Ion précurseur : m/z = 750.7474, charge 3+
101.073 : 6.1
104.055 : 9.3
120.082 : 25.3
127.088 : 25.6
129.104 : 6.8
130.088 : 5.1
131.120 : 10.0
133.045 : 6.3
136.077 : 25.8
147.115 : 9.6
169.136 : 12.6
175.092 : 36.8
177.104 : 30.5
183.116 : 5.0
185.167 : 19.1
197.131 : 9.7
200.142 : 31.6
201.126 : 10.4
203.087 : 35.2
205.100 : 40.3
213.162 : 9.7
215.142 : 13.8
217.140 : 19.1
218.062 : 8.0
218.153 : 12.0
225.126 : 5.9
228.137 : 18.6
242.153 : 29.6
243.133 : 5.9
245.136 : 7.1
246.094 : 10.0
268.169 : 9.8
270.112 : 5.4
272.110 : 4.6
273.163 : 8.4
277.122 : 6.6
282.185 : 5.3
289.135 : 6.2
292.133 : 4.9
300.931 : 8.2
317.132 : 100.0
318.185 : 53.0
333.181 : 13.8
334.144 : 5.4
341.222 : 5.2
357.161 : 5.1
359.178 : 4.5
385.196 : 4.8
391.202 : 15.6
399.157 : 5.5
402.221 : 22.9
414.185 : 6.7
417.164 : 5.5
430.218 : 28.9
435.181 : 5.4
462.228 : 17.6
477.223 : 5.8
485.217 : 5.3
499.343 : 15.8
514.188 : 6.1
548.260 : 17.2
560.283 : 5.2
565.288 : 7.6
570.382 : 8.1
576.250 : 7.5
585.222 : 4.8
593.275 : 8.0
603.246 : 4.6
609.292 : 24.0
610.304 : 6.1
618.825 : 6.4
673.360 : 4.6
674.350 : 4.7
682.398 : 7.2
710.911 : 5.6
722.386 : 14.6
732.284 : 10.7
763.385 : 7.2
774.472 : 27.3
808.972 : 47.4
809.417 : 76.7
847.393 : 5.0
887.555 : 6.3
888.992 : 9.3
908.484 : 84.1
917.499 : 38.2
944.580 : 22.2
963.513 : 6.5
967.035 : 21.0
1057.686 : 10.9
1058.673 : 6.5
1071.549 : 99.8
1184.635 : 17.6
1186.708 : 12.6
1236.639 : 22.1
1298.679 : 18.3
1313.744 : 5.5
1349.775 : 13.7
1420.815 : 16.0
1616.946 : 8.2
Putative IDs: {"GFIVGC[Carbamidomethyl]PVAYELGIGFAPVRK": "90%"}
Modifications: carbamidomethylation on C6; Molecular formula: C106H164N26O26S; Monoisotopic mass: 2249.2031 Da; Matched intensity: 39%; Cleavages seen: 14 of 20; Species: Carnobacterium maltaromaticum; Residues the ladder does not order: G1-F2, P7-V8, E11-L12, G15-F16, P18-R20
Labelled peaks:
120.082,immonium F
129.104,y1-H2O+
130.088,y1-NH3+
133.045,immonium C(cam)
136.077,immonium Y
147.115,y1+
177.104,a2+
205.100,b2+
228.137,internal GIG
268.169,internal PVA
317.132,internal VGC[Carbamidomethyl]
318.185,b3+
341.222,internal LGIG
357.161,internal C[Carbamidomethyl]PV
414.185,internal VGC[Carbamidomethyl]P
430.218,internal IVGC[Carbamidomethyl]
499.343,y4+
560.283,internal PVAYE
570.382,y5+
673.360,internal PVAYEL
710.911,y13++
774.472,y7+
808.972,y15++
887.555,y8+
888.992,y16++
917.499,y17++
944.580,y9+
967.035,y18++
1186.708,y11+
1349.775,y12+
1420.815,y13+
1616.946,y15+

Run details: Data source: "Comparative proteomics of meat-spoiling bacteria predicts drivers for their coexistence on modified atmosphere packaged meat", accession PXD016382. Conditions of this sample: material: bacterial cells; medium: meat simulation medium; time: exponential growth phase. Cleaved with trypsin. Precursors were fragmented using HCD; instrument: Q Exactive HF-X.